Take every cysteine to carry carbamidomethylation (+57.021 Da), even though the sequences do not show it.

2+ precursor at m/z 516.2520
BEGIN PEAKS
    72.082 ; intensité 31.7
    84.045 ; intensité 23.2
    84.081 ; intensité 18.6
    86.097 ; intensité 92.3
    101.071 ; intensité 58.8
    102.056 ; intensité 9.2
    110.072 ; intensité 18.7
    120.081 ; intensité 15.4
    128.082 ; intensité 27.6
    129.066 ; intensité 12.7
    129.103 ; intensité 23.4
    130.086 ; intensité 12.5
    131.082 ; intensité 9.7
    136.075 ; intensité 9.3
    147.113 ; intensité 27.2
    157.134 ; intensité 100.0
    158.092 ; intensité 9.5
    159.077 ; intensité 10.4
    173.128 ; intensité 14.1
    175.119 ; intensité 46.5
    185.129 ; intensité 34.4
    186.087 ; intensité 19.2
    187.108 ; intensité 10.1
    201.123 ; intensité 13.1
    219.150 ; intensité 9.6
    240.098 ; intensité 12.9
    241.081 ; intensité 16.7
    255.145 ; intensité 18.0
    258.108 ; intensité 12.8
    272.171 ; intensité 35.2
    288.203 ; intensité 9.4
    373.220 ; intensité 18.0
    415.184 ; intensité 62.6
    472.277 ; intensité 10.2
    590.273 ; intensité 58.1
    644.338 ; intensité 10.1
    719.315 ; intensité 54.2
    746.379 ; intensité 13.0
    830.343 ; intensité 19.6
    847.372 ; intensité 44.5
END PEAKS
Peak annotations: y1 175.119 | y2 272.171 | y3 373.220 | y5 590.273 | y6 719.315 | y7 847.372 | b2 185.129 | y1-NH3 158.092 | y2-NH3 255.145 | y7-NH3 830.343 | y7-H2O²⁺ 415.184 | a2 157.134 | internal QE-H2O 240.098 | internal QE 258.108 | Imm-E-H2O 84.045 | Imm-L/I 86.097 | Imm-Q 101.071 | Imm-E 102.056
Putative IDs: {"ALQEGCTPR": "99%"}
Chemical formula: C41H70N14O15S
Mass error: +2.8 ppm
Matched intensity: 67%
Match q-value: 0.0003
Neutral mass: 1030.489 Da
Stretches of unproven order: A1-L2, G5-C6

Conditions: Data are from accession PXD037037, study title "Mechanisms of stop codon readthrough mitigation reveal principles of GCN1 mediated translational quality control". The study's record names Caenorhabditis elegans and Homo sapiens. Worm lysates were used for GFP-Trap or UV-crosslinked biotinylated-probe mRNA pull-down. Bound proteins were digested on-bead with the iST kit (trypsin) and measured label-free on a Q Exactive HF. Proteolytic enzyme: trypsin. The spectra come from Q Exactive HF, and fragmentation was by HCD.